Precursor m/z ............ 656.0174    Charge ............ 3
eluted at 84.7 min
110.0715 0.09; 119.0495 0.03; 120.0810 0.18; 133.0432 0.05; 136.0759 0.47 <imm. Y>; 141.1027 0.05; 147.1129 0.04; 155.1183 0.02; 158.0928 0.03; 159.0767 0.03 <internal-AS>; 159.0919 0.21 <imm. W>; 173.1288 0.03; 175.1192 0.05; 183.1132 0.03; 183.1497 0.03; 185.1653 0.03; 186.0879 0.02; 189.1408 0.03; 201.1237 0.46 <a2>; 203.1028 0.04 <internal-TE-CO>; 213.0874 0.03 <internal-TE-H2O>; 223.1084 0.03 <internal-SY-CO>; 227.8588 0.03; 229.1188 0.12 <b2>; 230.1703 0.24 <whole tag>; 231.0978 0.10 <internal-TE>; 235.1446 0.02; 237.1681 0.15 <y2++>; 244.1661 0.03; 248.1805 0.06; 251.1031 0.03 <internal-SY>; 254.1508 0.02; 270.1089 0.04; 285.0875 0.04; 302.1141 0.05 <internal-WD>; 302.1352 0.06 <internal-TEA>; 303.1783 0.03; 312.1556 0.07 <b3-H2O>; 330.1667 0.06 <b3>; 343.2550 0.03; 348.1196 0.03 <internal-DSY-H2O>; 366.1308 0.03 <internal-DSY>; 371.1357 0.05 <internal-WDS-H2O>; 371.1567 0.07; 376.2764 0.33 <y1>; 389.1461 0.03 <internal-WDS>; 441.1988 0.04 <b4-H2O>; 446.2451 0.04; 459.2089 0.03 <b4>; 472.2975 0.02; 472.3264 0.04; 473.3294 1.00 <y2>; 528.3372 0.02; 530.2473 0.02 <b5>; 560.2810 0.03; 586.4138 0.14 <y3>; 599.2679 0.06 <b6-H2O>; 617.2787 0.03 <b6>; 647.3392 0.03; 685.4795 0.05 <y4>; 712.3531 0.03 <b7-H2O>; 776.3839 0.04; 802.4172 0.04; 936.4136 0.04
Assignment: DITEASIWDSYVLPK[+229.1629]
Match confidence: 99%
Other possibilities: none close
Mods: a TMT 6/10/11-plex tag on K15 | Formula: C88[13C]4H141N18[15N]O28 | Share of listed intensity explained: 74% | Bond coverage: 9 of 14 | Protein match: Small ribosomal subunit protein eS26 (RpS26, P13008) | Protein's organism: Drosophila melanogaster | Residues the ladder does not order: D1-I2, I7-Y11

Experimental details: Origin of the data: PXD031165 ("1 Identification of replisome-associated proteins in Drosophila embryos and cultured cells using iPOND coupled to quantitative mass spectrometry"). The biological source of the sample is Drosophila melanogaster. Conditions of this sample: extract: iPOND streptavidin pull-down of EdU-labelled nascent chromatin; multiplexed conditions: EdU pulse and thymidine chase replicates. Proteolytic enzyme: trypsin. Method used for fragmentation: HCD.